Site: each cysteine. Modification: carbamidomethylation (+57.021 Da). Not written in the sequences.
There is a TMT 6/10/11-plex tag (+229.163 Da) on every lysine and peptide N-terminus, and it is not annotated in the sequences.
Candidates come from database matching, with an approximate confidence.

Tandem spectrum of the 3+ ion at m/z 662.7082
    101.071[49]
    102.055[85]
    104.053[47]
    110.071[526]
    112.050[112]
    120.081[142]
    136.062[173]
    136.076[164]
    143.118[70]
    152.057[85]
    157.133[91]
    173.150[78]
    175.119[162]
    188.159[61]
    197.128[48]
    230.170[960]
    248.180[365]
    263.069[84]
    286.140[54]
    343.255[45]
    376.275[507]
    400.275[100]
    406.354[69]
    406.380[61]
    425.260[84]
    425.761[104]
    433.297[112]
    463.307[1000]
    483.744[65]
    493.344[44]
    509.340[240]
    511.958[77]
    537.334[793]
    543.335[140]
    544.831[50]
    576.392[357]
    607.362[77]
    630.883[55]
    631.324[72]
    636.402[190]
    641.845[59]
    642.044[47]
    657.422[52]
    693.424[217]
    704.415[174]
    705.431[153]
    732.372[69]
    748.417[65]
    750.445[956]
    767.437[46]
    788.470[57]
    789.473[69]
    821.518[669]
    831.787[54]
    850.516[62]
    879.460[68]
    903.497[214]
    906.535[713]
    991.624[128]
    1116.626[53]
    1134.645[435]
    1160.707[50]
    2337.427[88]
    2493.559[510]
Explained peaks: 376.275 (y1), 463.307 (y2), 576.392 (y3), 705.431 (y4), 343.255 (b1), 400.275 (b2), 537.334 (b3), 636.402 (b4), 693.424 (b5), 750.445 (b6), 425.260 (b7++), 906.535 (b8), 1134.645 (b10), 788.470 (y5-CH4SO), 903.497 (y6-CH4SO), 1116.626 (b10-H2O), 509.340 (a3), 263.069 (internal-DM[+15.9949]), 286.140 (internal-GID), 102.055 (imm. E), 104.053 (imm. M), 110.071 (imm. H), 230.170 (cleaved tag)
Peptide candidates:
1) LGHVGGVGIDM[+15.9949]EISK - very high, 99%
Elemental formula: C81[13C]8H150N20[15N]2O26S | Monoisotopic mass: 1985.1021 Da | Explained intensity: 62% | Cleavages seen: 13 of 14 | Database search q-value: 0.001 | Taxon: Homo sapiens

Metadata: The sample analysed here came from Homo sapiens. Sample conditions: material: esophageal biopsy; multiplexed: Barrett's esophagus, paired adjacent normal and non-Barrett's control biopsies. The proteins underwent trypsin digestion. Instrument for these spectra: Q Exactive HF-X. Multiply charged fragments may be listed at their singly charged m/z, since the data were charge-deconvoluted.